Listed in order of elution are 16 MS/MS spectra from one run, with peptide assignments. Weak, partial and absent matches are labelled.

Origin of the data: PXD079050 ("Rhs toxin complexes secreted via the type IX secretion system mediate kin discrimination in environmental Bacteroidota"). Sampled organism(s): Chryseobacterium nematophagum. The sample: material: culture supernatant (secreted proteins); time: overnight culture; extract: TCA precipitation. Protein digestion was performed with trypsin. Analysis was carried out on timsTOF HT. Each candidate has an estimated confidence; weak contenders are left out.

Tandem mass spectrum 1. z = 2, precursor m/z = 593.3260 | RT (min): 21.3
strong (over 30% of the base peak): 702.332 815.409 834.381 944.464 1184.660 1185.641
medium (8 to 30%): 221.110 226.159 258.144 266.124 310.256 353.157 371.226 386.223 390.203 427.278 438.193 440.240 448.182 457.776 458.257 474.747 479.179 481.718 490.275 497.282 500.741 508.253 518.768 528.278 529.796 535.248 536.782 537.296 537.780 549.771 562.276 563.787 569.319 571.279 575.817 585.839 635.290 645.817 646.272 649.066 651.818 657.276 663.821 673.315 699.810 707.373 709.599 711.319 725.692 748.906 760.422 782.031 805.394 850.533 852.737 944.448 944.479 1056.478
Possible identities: {"IKEIFDHQR": "firm"}
Mods: none
Molecular formula: C53H84N16O15
Monoisotopic mass: 1184.6302 Da
Protein match: Pantothenate synthetase (panC, A0A3M7TJQ2)
Order not fixed by the main ion series: F5-D6, H7-R9
Annotated peaks:
1185.641 → prec
702.332 → y5
815.409 → y6
944.464 → y7
440.240 → y3
371.226 → b3
536.782 → y8 2+

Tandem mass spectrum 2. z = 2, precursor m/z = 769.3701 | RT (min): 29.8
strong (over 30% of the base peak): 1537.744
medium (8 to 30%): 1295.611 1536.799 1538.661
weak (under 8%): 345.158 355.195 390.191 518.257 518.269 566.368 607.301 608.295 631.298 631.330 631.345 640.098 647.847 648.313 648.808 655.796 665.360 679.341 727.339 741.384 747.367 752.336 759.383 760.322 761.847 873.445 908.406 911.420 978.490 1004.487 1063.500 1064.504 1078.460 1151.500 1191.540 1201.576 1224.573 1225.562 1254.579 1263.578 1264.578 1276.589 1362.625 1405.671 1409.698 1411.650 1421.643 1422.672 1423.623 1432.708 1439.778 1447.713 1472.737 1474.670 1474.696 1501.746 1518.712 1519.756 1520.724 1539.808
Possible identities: {"IEAGYMNQIQENK": "good"}
Mods: none
Molecular formula: C65H104N18O23S
Monoisotopic mass: 1536.7242 Da
Order not fixed by the main ion series: I1-E2, G4-Y5, N7-Q8, Q10-K13
Annotated peaks:
1537.744 → prec
1295.611 → y11
873.445 → y7
631.345 → y5
518.257 → y4
648.313 → y11 2+
1004.487 → y8
741.384 → y6-H2O
1224.573 → y10

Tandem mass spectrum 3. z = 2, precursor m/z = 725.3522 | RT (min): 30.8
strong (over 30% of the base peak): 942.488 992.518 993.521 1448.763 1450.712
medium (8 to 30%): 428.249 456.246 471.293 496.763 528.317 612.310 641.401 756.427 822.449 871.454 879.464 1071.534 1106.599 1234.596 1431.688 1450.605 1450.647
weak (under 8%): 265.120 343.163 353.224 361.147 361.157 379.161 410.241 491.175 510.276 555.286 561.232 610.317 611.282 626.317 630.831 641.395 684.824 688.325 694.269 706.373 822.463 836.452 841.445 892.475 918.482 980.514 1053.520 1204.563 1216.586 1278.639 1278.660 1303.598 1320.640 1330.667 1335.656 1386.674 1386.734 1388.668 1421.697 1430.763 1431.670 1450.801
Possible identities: {"NTYEADDLGPNIK": "firm"}
Mods: none
Molecular formula: C62H96N16O24
Monoisotopic mass: 1448.6783 Da
Order not fixed by the main ion series: P10-K13
Annotated peaks:
942.488 → y9
1071.534 → y10
1234.596 → y11
871.454 → y8
528.317 → y5
756.427 → y7
471.293 → y4
641.395 → y6
1053.520 → y10-H2O
379.161 → b3
361.147 → b3-H2O
1335.656 → y12
491.175 → b4-NH3
1216.586 → y11-H2O
694.269 → b6
561.232 → b5-H2O

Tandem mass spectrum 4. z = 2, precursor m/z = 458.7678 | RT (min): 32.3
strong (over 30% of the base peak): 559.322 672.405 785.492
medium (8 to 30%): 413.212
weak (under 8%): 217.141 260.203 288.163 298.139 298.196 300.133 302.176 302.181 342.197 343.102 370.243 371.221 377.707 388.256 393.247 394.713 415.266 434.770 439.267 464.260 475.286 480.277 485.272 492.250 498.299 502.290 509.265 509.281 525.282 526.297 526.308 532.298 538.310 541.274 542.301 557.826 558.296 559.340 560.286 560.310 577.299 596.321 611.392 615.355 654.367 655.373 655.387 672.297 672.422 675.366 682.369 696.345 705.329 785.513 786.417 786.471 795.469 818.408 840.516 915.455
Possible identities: {"MLLGNQLK": "firm"}
Mods: none
Molecular formula: C40H73N11O11S
Monoisotopic mass: 915.5212 Da
Order not fixed by the main ion series: G4-N5, Q6-K8
Annotated peaks:
672.405 → y6
559.322 → y5
785.492 → y7
413.212 → internal-LGNQ
542.301 → y5-NH3
655.373 → y6-NH3
388.256 → y3
300.133 → internal-GNQ
485.272 → y4-NH3
217.141 → a2
370.243 → y3-H2O
393.247 → y7 2+

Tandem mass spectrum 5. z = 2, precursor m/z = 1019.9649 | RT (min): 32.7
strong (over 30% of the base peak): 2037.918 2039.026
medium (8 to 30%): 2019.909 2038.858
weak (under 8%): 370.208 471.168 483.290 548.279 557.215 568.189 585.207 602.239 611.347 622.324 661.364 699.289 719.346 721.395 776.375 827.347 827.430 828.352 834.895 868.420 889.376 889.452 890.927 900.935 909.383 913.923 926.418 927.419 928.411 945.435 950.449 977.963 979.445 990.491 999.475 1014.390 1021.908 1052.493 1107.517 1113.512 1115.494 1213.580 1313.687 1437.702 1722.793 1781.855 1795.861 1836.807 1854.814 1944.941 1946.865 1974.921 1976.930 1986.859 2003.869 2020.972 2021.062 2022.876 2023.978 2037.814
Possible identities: {"GQMGNNPQVNMM[Oxidation]VSQM[Oxidation]LK": "good", "GQMGNNPQVNM[Oxidation]MVSQM[Oxidation]LK": "speculative"}
Mods: oxidation on M12 and oxidation on M16
Molecular formula: C81H139N25O28S4
Monoisotopic mass: 2037.9104 Da
Order not fixed by the main ion series: G1-Q2, G4-N5, S14-K18
Annotated peaks (first sequence):
1437.702 → y12
585.207 → b6-NH3
622.324 → y5
1113.512 → y9
602.239 → b6
927.419 → y16 2+
1722.793 → y15
776.375 → y13 2+
719.346 → y12 2+
926.418 → b9
721.395 → y6
909.383 → b9-NH3
699.289 → b7
471.168 → b5-NH3
868.420 → y7
828.352 → b8 iso1
827.347 → b8
1836.807 → y16-NH3
999.475 → y8

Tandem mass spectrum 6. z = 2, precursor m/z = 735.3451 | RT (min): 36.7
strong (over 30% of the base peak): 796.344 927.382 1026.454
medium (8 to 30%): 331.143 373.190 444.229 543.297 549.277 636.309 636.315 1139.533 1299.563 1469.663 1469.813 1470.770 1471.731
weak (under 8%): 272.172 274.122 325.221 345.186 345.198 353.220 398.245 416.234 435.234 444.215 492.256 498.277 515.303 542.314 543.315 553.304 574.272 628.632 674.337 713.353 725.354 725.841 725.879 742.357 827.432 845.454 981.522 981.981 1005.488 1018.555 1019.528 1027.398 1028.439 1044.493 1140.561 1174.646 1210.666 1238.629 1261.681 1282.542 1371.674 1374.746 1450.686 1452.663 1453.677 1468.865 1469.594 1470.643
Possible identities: {"AVC[Carbamidomethyl]LVMC[Carbamidomethyl]SGGYPR": "firm"}
Mods: carbamidomethylation on C3 and carbamidomethylation on C7
Molecular formula: C61H100N18O18S3
Monoisotopic mass: 1468.6625 Da
Protein match: Phosphoribosylamine--glycine ligase (purD, A0A3M7LCL0)
Order not fixed by the main ion series: A1-V2, P12-R13
Annotated peaks:
927.382 → y8
1026.454 → y9
796.344 → y7
1299.563 → y11
1139.533 → y10
444.229 → b4
331.143 → b3
1469.663 → prec
636.309 → y6
543.297 → b5
549.277 → y5
373.190 → internal-VC[Carbamidomethyl]L
272.172 → y2
674.337 → b6
515.303 → a5
1282.542 → y11-NH3
492.256 → y4
416.234 → a4
274.122 → internal-C[Carbamidomethyl]L
435.234 → y3

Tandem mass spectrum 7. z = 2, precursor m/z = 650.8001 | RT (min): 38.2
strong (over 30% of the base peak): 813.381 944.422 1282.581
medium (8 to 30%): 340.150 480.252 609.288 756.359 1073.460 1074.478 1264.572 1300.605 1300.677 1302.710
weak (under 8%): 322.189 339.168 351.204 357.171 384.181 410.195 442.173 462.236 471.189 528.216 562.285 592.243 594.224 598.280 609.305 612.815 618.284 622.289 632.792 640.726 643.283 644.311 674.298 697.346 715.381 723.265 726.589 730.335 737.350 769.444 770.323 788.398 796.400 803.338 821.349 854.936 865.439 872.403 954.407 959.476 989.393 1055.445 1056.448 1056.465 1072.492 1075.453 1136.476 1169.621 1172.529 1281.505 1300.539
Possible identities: {"QVEMGFEEGFK": "firm"}
Mods: none
Molecular formula: C58H85N13O19S
Monoisotopic mass: 1299.5805 Da
Order not fixed by the main ion series: G9-K11
Annotated peaks:
813.381 → y7
944.422 → y8
609.288 → y5
1073.460 → y9
756.359 → y6
480.252 → y4
340.150 → b3-NH3
1172.529 → y10
803.338 → b7-H2O
674.298 → b6-H2O
528.216 → b5-NH3
357.171 → b3
989.393 → b9-H2O
339.168 → b3-H2O
1136.476 → b10-H2O
471.189 → b4-NH3
462.236 → y4-H2O
351.204 → y3
1056.448 → y9-NH3
1055.445 → y9-H2O
821.349 → b7

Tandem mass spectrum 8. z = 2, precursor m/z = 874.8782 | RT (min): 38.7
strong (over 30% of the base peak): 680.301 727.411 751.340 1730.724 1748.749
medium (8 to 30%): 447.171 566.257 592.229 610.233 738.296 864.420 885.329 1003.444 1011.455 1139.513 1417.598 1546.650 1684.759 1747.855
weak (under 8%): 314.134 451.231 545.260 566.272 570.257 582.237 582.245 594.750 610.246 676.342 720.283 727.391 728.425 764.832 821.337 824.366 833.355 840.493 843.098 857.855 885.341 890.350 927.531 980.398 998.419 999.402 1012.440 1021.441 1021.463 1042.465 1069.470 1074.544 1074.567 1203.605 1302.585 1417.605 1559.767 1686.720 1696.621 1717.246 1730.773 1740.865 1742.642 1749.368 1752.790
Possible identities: {"TTEDYQM[Oxidation]LANDFER": "firm"}
Mods: oxidation on M7
Molecular formula: C73H109N19O29S
Monoisotopic mass: 1747.7359 Da
Order not fixed by the main ion series: F12-R14
Annotated peaks:
1748.749 → prec
751.340 → y6
680.301 → y5
1011.455 → y8
1546.650 → y12
1139.513 → y9
447.171 → b4
566.257 → y4
610.233 → b5
885.329 → b7
738.296 → b6
864.420 → y7
592.229 → b5-H2O
451.231 → y3
582.245 → a5
720.283 → b6-H2O
998.419 → b8
821.337 → b7-CH4SO
980.398 → b8-H2O
1417.605 → y11
1302.585 → y10
314.134 → b3-H2O
570.257 → y9 2+
764.832 → y12-H2O 2+

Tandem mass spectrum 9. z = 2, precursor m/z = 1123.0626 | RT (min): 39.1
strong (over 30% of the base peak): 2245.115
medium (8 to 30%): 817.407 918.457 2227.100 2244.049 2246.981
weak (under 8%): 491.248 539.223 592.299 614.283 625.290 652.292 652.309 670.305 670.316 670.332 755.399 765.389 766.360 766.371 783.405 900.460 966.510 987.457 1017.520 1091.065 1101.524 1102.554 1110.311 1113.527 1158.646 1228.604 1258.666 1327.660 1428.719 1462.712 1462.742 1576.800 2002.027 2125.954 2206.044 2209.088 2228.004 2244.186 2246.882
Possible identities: {"ENAQNIIGM[Oxidation]QLVTPQTSAEGK": "good"}
Mods: oxidation on M9
Molecular formula: C93H157N27O35S
Monoisotopic mass: 2244.1056 Da
Protein match: Succinate--CoA ligase [ADP-forming] subunit beta (sucC, A0A3M7L5H1)
Order not fixed by the main ion series: E1-N2, A3-I6, G8-M9, Q10-L11, P14-Q15, S17-K21
Annotated peaks:
2245.115 → prec
918.457 → y9
817.407 → y8
783.405 → b7
1017.520 → y10
1327.660 → b12
670.316 → b6
1462.712 → y14
1091.065 → prec-CH4SO 2+
1228.604 → b11
765.389 → b7-H2O
1428.719 → b13
592.299 → y6
766.371 → b7-NH3
491.248 → y5
539.223 → b5-H2O
652.309 → b6-H2O
2002.027 → y19
1258.666 → y12
987.457 → b9
614.283 → internal-PQTSAE

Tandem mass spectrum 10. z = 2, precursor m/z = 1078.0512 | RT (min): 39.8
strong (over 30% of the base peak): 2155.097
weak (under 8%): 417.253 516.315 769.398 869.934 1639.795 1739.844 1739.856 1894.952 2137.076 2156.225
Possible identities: {"FIGVVPMEKEWANTDYKK": "tentative"}
Annotated peaks:
2155.097 → prec
1639.795 → y13
869.934 → y14 2+
417.253 → b4
1894.952 → y16

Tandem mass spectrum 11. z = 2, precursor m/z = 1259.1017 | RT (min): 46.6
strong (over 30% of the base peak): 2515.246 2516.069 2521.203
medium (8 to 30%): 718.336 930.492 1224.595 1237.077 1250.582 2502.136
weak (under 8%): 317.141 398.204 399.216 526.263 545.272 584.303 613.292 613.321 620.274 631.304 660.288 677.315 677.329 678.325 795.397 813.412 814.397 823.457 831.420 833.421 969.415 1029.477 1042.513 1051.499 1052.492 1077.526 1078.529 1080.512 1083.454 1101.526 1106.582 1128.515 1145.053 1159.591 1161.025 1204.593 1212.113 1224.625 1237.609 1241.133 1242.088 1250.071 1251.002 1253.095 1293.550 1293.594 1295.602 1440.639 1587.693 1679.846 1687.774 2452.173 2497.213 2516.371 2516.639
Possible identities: {"SAASVQSSLVM[Oxidation]FPINEYGSEEQK": "firm"}
Mods: oxidation on M11
Molecular formula: C108H169N27O40S
Monoisotopic mass: 2516.1741 Da
Order not fixed by the main ion series: S1-S4, Q6-S7, P13-I14, E16-Y17, G18-K23
Annotated peaks:
930.492 → b10
1224.595 → b12
1250.582 → prec-NH3 2+
718.336 → b8
1293.594 → y11
813.412 → b9-H2O
398.204 → b5-H2O
831.420 → b9
1083.454 → y9
677.315 → y6
1051.499 → y18 2+
1077.526 → b11
526.263 → b6-H2O
1587.693 → y13
631.304 → b7
1440.639 → y12
1250.071 → prec-H2O 2+
613.292 → b7-H2O
317.141 → b4
814.397 → b9-NH3
969.415 → y8
660.288 → y6-NH3

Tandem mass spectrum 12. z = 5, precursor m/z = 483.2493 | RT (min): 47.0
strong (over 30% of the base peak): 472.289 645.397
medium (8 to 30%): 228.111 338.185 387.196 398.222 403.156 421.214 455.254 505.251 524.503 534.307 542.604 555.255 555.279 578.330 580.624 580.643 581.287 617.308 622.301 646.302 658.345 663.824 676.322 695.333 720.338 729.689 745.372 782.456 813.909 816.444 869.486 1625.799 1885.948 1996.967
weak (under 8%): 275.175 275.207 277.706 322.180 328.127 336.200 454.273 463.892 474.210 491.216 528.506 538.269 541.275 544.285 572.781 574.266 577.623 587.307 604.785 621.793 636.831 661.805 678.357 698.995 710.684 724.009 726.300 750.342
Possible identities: {"IIGNEFIHVFDEESHKIEGAK": "good"}
Mods: none
Molecular formula: C109H166N28O34
Monoisotopic mass: 2411.2121 Da
Protein match: GMP synthase [glutamine-hydrolyzing] (guaA, A0A3M7LCH9)
Order not fixed by the main ion series: I1-E5, F6-I7, H8-V9, D11-E13, K16-E18, G19-K21
Annotated peaks:
645.397 → y6
1625.799 → y14
695.333 → y12 2+
1996.967 → y17-H2O
1885.948 → y16
869.486 → y8
782.456 → y7
542.604 → y14 3+
555.279 → y10-H2O 2+
398.222 → internal-FIH
491.216 → internal-VFDE
275.175 → y3
463.892 → y12 3+
621.793 → y11 2+

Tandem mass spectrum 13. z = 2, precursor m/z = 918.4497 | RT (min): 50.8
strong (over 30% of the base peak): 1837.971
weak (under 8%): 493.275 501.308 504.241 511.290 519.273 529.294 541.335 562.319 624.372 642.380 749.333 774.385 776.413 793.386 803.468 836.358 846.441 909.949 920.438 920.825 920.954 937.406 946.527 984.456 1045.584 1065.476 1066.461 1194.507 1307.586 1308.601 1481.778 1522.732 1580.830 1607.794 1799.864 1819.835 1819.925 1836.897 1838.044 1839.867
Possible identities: {"GASVTLIEQTSDDWWK": "good"}
Mods: none
Molecular formula: C82H122N20O28
Monoisotopic mass: 1834.8737 Da
Order not fixed by the main ion series: G1-L6, W14-K16
Annotated peaks:
1194.507 → y9
642.380 → b7
529.294 → b6
937.406 → y7
836.358 → y6
511.290 → b6-H2O
624.372 → b7-H2O
1065.476 → y8
1307.586 → y10
519.273 → y3
749.333 → y5

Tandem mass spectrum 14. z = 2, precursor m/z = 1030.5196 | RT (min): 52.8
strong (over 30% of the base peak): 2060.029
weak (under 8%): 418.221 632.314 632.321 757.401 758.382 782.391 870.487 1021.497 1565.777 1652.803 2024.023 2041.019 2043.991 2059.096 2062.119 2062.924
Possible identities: {"FFISHGTDDAVIPLEWGR": "good"}
Mods: none
Molecular formula: C96H138N24O27
Monoisotopic mass: 2059.0163 Da
Order not fixed by the main ion series: F1-I3, G6-V11, P13-E15, W16-R18
Annotated peaks:
2060.029 → prec
757.401 → y6
1565.777 → y14
1652.803 → y15
632.321 → b5
870.487 → y7
418.221 → y3

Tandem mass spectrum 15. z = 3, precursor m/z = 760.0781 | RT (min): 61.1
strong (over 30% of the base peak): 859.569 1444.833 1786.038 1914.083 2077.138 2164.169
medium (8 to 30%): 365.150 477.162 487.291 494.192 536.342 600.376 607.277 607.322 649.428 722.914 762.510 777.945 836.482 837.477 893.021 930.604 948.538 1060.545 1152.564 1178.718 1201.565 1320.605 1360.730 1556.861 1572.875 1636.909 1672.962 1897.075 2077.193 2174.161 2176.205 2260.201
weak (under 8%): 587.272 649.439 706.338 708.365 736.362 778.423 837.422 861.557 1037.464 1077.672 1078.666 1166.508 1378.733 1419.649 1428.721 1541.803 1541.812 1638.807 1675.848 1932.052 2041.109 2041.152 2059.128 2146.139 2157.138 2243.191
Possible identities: {"NSYEIVQHETFAPILYLIK": "firm"}
Mods: none
Molecular formula: C108H164N24O30
Monoisotopic mass: 2277.2045 Da
Order not fixed by the main ion series: H8-E9, Y16-K19
Annotated peaks:
2077.138 → y17
859.569 → y7
1914.083 → y16
2164.169 → y18
1444.833 → y12
536.342 → y4
930.604 → y8
1572.875 → y13
893.021 → y15 2+
649.428 → y5
494.192 → b4
722.914 → y12 2+
762.510 → y6
1178.718 → y10
477.162 → b4-NH3
1201.565 → b10
607.277 → b5
1897.075 → y16-NH3
948.538 → y16-H2O 2+
836.482 → y14 2+
600.376 → internal-PILYL
365.150 → b3
487.291 → internal-PILY
777.945 → y13-H2O 2+
706.338 → b6
1078.666 → y9 iso1
1077.672 → y9
778.423 → y13-NH3 2+
2059.128 → y17-H2O
2146.139 → y18-H2O
1419.649 → b12

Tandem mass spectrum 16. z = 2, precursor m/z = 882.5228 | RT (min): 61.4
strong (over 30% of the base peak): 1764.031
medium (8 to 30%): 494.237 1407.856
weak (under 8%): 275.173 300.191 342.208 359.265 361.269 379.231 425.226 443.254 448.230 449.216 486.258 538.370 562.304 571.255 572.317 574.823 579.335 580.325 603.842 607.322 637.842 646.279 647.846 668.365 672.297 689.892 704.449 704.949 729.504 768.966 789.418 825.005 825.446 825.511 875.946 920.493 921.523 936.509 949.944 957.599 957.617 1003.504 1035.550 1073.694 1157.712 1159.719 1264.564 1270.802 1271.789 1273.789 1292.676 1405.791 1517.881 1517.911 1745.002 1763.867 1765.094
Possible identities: {"DIQHISILDLSGIVIK": "firm"}
Mods: none
Molecular formula: C80H138N20O24
Monoisotopic mass: 1763.0193 Da
Order not fixed by the main ion series: I2-Q3, S6-I7, L8-D9, S11-G12, V14-K16
Annotated peaks:
1764.031 → prec
1407.856 → y13
494.237 → b4
607.322 → b5
789.418 → b7-H2O
1157.712 → y11
1517.911 → y14-H2O
1292.676 → b12
957.599 → y9
1270.802 → y12
1035.550 → b9
825.005 → y15 2+
637.842 → b12-H2O 2+
359.265 → y3
574.823 → b10 2+